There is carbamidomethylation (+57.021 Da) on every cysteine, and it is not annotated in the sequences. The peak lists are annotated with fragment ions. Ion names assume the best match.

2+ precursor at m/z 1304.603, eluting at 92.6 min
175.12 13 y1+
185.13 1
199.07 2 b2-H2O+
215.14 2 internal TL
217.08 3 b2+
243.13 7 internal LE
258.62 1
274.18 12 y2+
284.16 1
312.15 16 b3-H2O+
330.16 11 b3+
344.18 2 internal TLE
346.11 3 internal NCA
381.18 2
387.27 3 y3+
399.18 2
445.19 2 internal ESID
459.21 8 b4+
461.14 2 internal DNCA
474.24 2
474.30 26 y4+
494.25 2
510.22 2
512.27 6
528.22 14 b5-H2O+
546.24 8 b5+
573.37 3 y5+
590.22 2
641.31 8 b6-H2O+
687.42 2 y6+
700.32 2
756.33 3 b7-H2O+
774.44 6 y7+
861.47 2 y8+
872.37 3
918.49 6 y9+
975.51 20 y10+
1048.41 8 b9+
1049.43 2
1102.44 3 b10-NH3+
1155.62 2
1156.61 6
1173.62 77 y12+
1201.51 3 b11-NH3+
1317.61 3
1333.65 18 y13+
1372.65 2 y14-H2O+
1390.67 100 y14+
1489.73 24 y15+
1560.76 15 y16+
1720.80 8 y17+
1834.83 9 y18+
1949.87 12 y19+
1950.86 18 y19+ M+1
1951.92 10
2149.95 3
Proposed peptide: DTLESIDNCAVGCPTGGSSNVSIVR
Confidence: 0.99
Next best: n/a
Modified residues: only the fixed ones | Elemental formula: C104H174N32O42S2 | Calculated monoisotopic mass: 2607.1905 Da | Explained intensity: 90% | Bond coverage: 22 of 24 | Cleavage: one end was not made by the enzyme

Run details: The peptides come from proteins digested with trypsin. The experiment used Q Exactive as its mass spectrometer.